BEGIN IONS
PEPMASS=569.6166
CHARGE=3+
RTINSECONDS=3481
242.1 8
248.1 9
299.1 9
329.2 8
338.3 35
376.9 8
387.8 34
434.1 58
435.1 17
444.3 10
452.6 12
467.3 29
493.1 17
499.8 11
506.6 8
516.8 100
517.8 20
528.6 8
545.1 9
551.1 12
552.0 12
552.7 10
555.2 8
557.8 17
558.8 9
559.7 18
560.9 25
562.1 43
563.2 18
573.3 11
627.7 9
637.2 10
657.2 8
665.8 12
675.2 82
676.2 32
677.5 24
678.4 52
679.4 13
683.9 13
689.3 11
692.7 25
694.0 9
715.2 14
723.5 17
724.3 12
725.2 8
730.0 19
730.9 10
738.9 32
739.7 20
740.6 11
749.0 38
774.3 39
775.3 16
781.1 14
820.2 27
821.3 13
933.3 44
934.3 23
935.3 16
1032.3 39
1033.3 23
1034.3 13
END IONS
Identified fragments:
  248.1 y2
  434.1 y4
  562.1 y5
  675.2 y6
  338.3 y6(2+)
  774.3 y7
  387.8 y7(2+)
  444.3 y8(2+)
  689.3 y12(2+)
  738.9 y13(2+)
  820.2 b7
  933.3 b8
  467.3 b8(2+)
  1032.3 b9
  516.8 b9(2+)
  573.3 b10(2+)
  637.2 b11(2+)
  665.8 b12(2+)
  781.1 b14(2+)
  545.1 y5-NH3
  329.2 y6-H2O(2+)
  435.1 y4 M+1
  563.2 y5 M+1
  676.2 y6 M+1
  775.3 y7 M+1
  821.3 b7 M+1
  934.3 b8 M+1
  1033.3 b9 M+1
Sequence: VMVEDDMLVIQGETK
Confidence in the match: 0.99
Close rivals: none
Modified residues: none
Elemental formula: C72H123N17O26S2
Bonds covered: 10 of 14
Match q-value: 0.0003
Observed mass: 1705.828 Da
Order not fixed by the main ion series: V1-M2, E4-M7

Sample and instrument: Protein cleavage by trypsin. Fragmented by CID. Expect fragment mass errors of up to 0.5 m/z.